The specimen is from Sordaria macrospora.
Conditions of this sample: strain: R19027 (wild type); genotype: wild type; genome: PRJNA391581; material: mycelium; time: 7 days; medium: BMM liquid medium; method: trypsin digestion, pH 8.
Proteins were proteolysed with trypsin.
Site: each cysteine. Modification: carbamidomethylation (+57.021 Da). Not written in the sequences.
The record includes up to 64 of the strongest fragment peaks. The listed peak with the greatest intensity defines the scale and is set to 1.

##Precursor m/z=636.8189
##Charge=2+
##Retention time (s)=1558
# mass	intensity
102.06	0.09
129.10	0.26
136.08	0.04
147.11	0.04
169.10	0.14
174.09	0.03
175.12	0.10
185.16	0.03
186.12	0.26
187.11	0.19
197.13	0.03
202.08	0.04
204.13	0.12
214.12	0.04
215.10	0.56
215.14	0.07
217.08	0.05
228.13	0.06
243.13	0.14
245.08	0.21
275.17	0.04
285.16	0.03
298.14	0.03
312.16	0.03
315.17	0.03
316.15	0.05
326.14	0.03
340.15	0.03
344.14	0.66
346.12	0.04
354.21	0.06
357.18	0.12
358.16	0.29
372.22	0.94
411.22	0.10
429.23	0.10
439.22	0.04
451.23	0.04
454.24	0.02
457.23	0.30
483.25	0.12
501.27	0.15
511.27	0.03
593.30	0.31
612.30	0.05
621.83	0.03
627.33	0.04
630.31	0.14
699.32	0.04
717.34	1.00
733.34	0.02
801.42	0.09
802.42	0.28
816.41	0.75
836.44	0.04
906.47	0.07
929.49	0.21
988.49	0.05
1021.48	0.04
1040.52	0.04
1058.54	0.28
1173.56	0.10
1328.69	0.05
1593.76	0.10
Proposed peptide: VDELVSEEPAGK 0.99
Modified residues: none | Precursor error: -1.0 ppm | Matched intensity: 80% | Backbone bonds with an ion: 11 of 11 | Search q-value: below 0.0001 | Order not fixed by the main ion series: none
Annotation:
102.06  E immonium
129.10  y1-H2O
147.11  y1
169.10  int PA
186.12  y2-H2O
187.11  a2
204.13  y2
215.10  b2
215.14  int EL-CO
217.08  int SE
243.13  int EL
245.08  int DE
275.17  y3
298.14  int EPA
316.15  a3
326.14  b3-H2O
340.15  int DEL-H2O
344.14  b3
346.12  int SEE
354.21  y4-H2O
358.16  int DEL
372.22  y4
429.23  a4
439.22  b4-H2O
457.23  b4
483.25  y5-H2O
501.27  y5
612.30  y6-H2O
630.31  y6
699.32  y7-H2O
717.34  y7
816.41  y8
929.49  y9
1040.52  y10-H2O
1058.54  y10
1173.56  y11